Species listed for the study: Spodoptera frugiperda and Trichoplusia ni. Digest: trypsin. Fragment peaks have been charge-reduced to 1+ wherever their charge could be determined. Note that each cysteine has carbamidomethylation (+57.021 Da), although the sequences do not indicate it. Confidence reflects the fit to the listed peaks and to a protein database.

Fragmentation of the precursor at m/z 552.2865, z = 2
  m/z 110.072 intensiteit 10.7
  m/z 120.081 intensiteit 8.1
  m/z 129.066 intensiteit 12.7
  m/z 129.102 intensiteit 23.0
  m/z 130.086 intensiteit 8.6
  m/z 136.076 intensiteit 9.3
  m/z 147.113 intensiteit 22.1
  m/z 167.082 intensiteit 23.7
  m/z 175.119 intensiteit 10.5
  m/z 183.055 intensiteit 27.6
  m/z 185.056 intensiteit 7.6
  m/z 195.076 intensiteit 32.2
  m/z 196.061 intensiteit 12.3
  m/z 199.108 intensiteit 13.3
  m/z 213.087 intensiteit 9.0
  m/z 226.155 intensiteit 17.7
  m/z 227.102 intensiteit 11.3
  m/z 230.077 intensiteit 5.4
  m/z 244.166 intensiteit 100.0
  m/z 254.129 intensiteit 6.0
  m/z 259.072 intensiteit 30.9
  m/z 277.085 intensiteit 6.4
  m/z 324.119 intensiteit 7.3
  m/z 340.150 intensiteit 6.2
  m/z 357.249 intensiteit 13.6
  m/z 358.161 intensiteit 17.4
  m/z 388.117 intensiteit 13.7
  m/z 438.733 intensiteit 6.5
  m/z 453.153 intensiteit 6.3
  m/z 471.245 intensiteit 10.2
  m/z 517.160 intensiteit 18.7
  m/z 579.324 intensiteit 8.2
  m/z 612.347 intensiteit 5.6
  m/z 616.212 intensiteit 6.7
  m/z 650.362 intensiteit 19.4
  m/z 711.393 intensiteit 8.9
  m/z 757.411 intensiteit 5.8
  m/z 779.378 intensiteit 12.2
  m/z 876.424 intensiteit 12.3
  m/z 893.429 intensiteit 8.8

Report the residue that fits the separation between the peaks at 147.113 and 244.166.
Spacing 97.053 -> proline (P), residue mass 97.053.

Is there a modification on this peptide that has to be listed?
Yes, it carries oxidation on M2.

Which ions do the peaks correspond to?
129.102 → y1-18
130.086 → y1-17
147.113 → y1
213.087 → b2-64
226.155 → y2-18
244.166 → y2
259.072 → b2-18
277.085 → b2
340.150 → int EEV-18
357.249 → y3
358.161 → int EEV
388.117 → b3-18
471.245 → int EEVI
517.160 → b4-18

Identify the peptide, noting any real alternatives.
EM[+15.9949]EEVIIPK
Assignment confidence: confident
Next best: none

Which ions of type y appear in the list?
y1, y2 and y3.

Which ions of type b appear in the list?
b2.